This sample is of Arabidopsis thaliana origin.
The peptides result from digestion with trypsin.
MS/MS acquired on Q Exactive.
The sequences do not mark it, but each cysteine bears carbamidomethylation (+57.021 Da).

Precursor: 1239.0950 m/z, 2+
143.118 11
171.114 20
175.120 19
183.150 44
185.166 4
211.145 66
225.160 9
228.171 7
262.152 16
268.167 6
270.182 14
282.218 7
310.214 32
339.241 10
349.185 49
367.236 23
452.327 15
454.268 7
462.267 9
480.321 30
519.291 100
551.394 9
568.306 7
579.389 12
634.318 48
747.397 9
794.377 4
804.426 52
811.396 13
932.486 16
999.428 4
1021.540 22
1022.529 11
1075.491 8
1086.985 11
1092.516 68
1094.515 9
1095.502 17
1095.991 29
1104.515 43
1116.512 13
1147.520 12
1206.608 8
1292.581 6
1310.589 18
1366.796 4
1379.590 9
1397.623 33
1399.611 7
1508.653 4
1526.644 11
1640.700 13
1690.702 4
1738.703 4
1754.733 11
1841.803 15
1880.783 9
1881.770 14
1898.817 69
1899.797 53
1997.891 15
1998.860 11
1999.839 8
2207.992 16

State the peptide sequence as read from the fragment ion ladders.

A neutral mass of 2476.175 Da follows from the precursor at m/z 1239.0950 with charge 2+.

The y ladder begins at 19.018 (water plus a proton) and is read from the C-terminus:
y1 175.120: +156.102 = R
y2 262.152: +87.032 = S
y3 349.185: +87.033 = S
y4 462.267: +113.082 = L/I
y5 519.291: +57.024 = G
y6 634.318: +115.027 = D
y7 747.397: +113.079 = L/I
y8 804.426: +57.029 = G
y9 932.486: +128.060 = Q
y10 1092.516: +160.030 = C(+57.02)
y 1310.589: +218.073 = possibly A + M(+15.99), or M + S
y 1397.623: +87.034 = S
y 1640.700: +243.077 = possibly D + Q, or E + N
y 1754.733: +114.033 = N
y 2207.992: +453.259 = an unresolved gap
From the last y ion to the whole peptide (MH+): 269.19 = possibly L/I + R

b series, read from the N-terminus, starting from a proton (1.007):
b2 171.114: +170.107 = possibly A + V, or G + L/I
b3 270.182: +99.068 = V
b4 367.236: +97.054 = P
b5 480.321: +113.085 = L/I
b6 579.389: +99.068 = V

From b 579.389, y 1754.733 and the neutral mass: 144.07 = possibly G + S

Result: (170.107 Da)VPLV(144.07 Da)N(243.077 Da)S(218.073 Da)CQGLDGLSSR, incomplete where a mass is shown. Each L may be isoleucine.

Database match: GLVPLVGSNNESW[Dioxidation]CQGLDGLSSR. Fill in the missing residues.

170.107: GL, 170.106 by calculation
144.07: GS, 144.053 by calculation
243.077: NE, 243.086 by calculation
218.073: W[Dioxidation], 218.069 by calculation
Total: 2476.165 Da calculated, 2476.175 Da from the precursor.

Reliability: fairly confident
Labelled peaks: 143.118 -> a_2, 171.114 -> b_2, 175.120 -> y_1, 183.150 -> PL-CO internal, 211.145 -> PL internal, 262.152 -> y_2, 270.182 -> b_3, 310.214 -> LVP internal, 339.241 -> a_4, 349.185 -> y_3, 367.236 -> b_4, 452.327 -> a_5, 454.268 -> PLVGS internal, 462.267 -> y_4, 480.321 -> b_5, 519.291 -> y_5, 551.394 -> a_6, 579.389 -> b_6, 634.318 -> y_6, 747.397 -> y_7, 804.426 -> y_8, 932.486 -> y_9, 999.428 -> y_18++, 1075.491 -> y_10-NH3, 1092.516 -> y_10, 1095.502 -> y_20-H2O++, 1095.991 -> y_20-NH3++, 1104.515 -> y_20++, 1292.581 -> y_11-H2O, 1310.589 -> y_11, 1379.590 -> y_12-H2O, 1397.623 -> y_12, 1508.653 -> y_13-H2O, 1526.644 -> y_13, 1640.700 -> y_14, 1754.733 -> y_15, 1841.803 -> y_16, 1880.783 -> y_17-H2O, 1881.770 -> y_17-NH3, 1898.817 -> y_17, 1997.891 -> y_18, 2207.992 -> y_20